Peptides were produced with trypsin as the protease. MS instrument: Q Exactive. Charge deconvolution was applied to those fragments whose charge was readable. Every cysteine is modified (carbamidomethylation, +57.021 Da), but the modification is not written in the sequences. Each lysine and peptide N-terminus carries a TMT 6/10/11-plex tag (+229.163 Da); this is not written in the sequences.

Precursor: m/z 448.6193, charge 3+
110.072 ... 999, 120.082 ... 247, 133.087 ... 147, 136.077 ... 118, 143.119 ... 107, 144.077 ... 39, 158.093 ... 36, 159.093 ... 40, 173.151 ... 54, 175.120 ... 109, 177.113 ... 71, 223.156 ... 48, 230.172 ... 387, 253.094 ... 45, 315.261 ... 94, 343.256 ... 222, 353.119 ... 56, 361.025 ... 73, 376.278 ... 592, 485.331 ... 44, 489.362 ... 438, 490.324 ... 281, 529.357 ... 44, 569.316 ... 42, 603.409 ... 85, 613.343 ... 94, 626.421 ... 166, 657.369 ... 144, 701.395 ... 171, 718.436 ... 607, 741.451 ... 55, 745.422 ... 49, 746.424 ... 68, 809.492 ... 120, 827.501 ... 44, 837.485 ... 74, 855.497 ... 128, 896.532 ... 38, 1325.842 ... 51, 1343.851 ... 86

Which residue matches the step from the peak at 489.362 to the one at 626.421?
Taking the difference yields 137.059, in agreement with histidine (H), residue mass 137.059.

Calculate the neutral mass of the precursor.
1342.836 Da, obtained as 3 × (m/z − 1.00728).

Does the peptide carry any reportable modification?
Negative.

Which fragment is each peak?
110.072: Imm-H, 718.436: b4, 376.278: y1, 489.362: y2, 230.172: cleaved tag, 490.324: b2, 120.082: Imm-F, 343.256: b1, 626.421: y3, 855.497: b5, 315.261: a1, 1343.851: p, 603.409: b3, 837.485: b5-H2O, 741.451: y4, 253.094: internal-DH, 827.501: a5

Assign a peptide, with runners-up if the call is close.
LFIDHLK
Est. probability: 0.99